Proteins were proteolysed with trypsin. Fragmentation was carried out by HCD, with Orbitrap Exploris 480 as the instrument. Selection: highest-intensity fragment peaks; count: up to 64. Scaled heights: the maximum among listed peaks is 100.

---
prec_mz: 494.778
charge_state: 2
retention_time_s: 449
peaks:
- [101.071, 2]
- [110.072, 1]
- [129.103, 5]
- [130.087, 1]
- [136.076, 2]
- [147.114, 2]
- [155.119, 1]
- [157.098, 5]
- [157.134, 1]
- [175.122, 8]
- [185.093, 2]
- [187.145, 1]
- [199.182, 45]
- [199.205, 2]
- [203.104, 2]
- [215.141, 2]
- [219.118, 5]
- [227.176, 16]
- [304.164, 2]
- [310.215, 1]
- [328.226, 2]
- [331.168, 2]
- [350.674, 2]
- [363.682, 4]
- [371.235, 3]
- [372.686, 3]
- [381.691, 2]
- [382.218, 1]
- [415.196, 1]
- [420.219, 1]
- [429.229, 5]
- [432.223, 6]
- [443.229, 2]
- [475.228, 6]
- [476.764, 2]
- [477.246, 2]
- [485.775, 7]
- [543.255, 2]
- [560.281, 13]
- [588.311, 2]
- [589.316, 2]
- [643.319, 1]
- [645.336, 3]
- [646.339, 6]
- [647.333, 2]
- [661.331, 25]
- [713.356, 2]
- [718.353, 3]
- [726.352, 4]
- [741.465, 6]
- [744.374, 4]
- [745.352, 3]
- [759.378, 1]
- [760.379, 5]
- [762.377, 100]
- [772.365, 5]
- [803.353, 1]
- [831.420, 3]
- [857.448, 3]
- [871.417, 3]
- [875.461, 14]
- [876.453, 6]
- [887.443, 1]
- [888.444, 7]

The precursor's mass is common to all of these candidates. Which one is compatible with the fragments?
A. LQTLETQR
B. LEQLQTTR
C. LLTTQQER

The answer is LLTTQQER, option C. For the b and y ions, the match counts are 3 for A, 2 for B and 11 for C.

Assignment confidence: 0.99
Assigned peaks: Q immonium (101.071), y1 (175.122), internal-TT-H2O (185.093), internal-LT-CO (187.145), a2 (199.182), internal-TT (203.104), internal-LT (215.141), b2 (227.176), y2 (304.164), b3-H2O (310.215), b3 (328.226), y5 2+ (331.168), y6-H2O 2+ (372.686), y6 2+ (381.691), y3-NH3 (415.196), y7-H2O 2+ (429.229), y3 (432.223), parent-H2O 2+ (485.775), y4-NH3 (543.255), y4 (560.281), y5-H2O (643.319), y5 (661.331), y6-H2O (744.374), y6-NH3 (745.352), y6 (762.377), y7-H2O (857.448), y7 (875.461)
Another precursor seems to contribute: VGANGLGQDR [z=2] - b2 (157.098), y4 (475.228), y5 (588.311), y6 (645.336), y7 (759.378), y9 (887.443)